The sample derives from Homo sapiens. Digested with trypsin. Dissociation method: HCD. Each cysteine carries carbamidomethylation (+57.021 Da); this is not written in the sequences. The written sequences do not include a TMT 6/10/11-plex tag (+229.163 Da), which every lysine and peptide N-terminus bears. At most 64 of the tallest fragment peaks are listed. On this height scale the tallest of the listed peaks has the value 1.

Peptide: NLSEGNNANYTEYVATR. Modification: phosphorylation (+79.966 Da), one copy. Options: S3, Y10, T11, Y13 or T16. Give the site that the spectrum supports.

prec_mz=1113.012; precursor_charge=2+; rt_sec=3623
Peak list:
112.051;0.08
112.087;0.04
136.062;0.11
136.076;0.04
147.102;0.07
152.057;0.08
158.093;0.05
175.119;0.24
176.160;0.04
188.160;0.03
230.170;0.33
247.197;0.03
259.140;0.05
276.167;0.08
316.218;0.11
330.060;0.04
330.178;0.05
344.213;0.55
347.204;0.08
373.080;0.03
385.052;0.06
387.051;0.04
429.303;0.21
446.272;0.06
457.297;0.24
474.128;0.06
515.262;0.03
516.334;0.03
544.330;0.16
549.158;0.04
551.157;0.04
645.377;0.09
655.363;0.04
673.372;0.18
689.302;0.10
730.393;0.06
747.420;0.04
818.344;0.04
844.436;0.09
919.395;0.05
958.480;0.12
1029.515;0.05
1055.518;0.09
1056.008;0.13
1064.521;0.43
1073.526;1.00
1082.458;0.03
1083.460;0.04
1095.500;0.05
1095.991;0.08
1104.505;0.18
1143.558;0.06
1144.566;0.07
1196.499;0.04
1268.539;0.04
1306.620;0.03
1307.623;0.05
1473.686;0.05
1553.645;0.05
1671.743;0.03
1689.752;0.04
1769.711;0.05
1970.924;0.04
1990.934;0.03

NLSEGNNANYTEY[+79.9663]VATR, modified at Y13. y5 at 689.302 and y6 at 818.344 will fit Y13 but will not fit T11. ion(s): y5 at 689.302, y6 at 818.344 and y7 at 919.395 | fits: Y13 | does not fit: Y10. On the basis of y2 at 276.167, y3 at 347.204 and y4 at 446.272, the site that fits is Y13, not T16.

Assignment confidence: secure
Peaks accounted for:
mz,ion
112.087,R-NH3 immonium
136.076,Y immonium
158.093,y1-NH3
175.119,y1
230.170,intact tag
259.140,y2-NH3
276.167,y2
316.218,a1
330.178,y3-NH3
344.213,b1
347.204,y3
373.080,internal EY[+79.9663]
429.303,a2
446.272,y4
457.297,b2
474.128,internal TEY[+79.9663]
516.334,a3
544.330,b3
645.377,a4
655.363,b4-H2O
673.372,b4
689.302,y5
730.393,b5
818.344,y6
844.436,b6
919.395,y7
958.480,b7
1029.515,b8
1082.458,y8
1083.460,y8 M+1
1104.505,precursor-NH3++
1143.558,b9
1144.566,b9 M+1
1196.499,y9
1306.620,b10